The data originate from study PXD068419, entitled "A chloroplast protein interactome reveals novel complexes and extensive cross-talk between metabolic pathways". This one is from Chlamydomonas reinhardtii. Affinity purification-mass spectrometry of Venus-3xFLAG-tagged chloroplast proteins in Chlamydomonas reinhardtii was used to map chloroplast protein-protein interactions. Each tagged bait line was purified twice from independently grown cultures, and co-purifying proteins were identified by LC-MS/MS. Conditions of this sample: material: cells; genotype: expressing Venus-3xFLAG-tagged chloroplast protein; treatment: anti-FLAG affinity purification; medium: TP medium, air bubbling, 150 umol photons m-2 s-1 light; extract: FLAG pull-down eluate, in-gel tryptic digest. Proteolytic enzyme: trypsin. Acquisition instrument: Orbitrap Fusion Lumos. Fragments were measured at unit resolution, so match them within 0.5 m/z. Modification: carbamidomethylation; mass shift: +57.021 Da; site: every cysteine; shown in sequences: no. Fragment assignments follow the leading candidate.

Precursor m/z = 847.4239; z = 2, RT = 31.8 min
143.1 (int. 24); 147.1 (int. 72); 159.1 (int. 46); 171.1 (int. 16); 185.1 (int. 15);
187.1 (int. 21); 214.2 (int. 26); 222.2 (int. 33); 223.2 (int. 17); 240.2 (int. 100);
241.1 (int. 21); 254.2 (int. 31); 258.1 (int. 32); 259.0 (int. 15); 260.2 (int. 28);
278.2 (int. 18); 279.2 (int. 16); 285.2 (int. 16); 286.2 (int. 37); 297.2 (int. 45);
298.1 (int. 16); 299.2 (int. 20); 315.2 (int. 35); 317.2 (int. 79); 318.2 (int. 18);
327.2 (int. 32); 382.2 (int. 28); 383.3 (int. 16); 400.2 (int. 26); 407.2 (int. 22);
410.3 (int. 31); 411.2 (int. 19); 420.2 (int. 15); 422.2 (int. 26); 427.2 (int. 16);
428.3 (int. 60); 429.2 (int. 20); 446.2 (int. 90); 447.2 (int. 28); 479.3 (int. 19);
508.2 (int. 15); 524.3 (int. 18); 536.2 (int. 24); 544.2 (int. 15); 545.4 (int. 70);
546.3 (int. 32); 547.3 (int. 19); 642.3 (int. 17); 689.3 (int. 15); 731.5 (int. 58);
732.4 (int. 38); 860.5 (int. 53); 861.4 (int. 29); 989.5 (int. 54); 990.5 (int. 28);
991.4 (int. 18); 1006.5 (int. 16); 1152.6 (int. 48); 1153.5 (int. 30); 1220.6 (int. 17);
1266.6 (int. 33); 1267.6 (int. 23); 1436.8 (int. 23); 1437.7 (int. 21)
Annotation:
  147.1 y(1)
  159.1 imm W
  240.2 b(2)-18
  258.1 b(2)
  260.2 y(2)
  297.2 b(3)-18
  299.2 y(3)-18
  315.2 b(3)
  317.2 y(3)
  400.2 a(4)
  410.3 b(4)-18
  428.3 b(4)
  429.2 b(4) M+1
  446.2 y(4)
  447.2 y(4) M+1
  524.3 b(5)-18
  545.4 y(5)
  546.3 y(5) M+1
  731.5 y(6)
  860.5 y(7)
  861.4 y(7) M+1
  989.5 y(8)
  990.5 y(8) M+1
  1152.6 y(9)
  1153.5 y(9) M+1
  1220.6 a(10)
  1266.6 y(10)
  1267.6 y(10) M+1
  1436.8 y(12)
  1437.7 y(12) M+1
Possible sequences:
- EKGLNYEEWVEGLK (firm, 99%)
Monoisotopic mass: 1692.8359 Da | Precursor mass error: -1.6 ppm | Explained intensity: 64% | Bonds covered: 12 of 13 | Neutral mass: 1692.833 Da | Residues whose order the peaks leave open: E1-K2